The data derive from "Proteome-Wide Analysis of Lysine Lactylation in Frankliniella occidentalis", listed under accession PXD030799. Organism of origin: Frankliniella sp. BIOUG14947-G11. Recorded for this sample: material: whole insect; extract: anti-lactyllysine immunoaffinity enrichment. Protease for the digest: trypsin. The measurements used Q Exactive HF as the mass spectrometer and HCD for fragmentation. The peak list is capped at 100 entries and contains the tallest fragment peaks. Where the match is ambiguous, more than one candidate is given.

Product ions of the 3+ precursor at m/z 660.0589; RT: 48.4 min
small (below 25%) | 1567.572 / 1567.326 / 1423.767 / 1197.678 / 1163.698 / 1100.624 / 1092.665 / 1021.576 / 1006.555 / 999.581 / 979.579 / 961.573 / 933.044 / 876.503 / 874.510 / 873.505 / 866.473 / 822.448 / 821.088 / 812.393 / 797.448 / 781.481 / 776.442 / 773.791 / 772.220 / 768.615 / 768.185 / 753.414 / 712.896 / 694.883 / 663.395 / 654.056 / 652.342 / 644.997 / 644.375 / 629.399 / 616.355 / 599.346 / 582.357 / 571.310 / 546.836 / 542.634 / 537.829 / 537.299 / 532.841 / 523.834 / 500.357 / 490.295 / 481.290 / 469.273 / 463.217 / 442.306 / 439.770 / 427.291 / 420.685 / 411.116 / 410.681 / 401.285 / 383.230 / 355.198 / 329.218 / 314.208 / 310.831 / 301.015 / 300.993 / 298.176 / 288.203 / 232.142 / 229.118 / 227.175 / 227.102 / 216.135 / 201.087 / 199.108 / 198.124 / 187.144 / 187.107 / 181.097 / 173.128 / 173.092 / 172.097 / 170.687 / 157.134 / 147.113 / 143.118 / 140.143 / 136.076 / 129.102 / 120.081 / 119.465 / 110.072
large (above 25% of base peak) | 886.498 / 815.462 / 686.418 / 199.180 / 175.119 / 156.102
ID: LLK(lac)KPEPTLAEGEVLIR
How sure: 90%
Monoisotopic mass: 1977.1510 Da | Precursor error: +1.9 ppm | Bond coverage: 15 of 16 | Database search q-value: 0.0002
Explained peaks:
- 175.12: y1
- 288.20: y2
- 401.29: y3
- 500.36: y4
- 629.40: y5
- 686.42: y6
- 815.46: y7
- 886.50: y8
- 999.58: y9
- 1100.62: y10
- 1197.68: y11
- 599.35: y11²⁺
- 1423.77: y13
- 776.44: y14²⁺
- 876.50: y15²⁺
- 933.04: y16²⁺
- 227.18: b2
- 427.29: b3
- 781.48: b6
- 439.77: b7²⁺
- 979.58: b8
- 490.30: b8²⁺
- 1092.67: b9
- 546.84: b9²⁺
- 1163.70: b10
- 582.36: b10²⁺
- 797.45: y7-H2O
- 961.57: b8-H2O
- 481.29: b8-H2O²⁺
- 537.83: b9-H2O²⁺
- 199.18: a2
- 654.06: precursor-H2O³⁺
- 173.09: internal AE-CO
- 181.10: internal PT-H2O
- 199.11: internal PT
- 201.09: internal AE
- 227.10: internal PE
- 229.12: internal EV
- 314.21: internal LK(lac)
- 329.22: internal K(lac)K
- 355.20: internal KPE
- 383.23: internal PTLA
- 442.31: internal LK(lac)K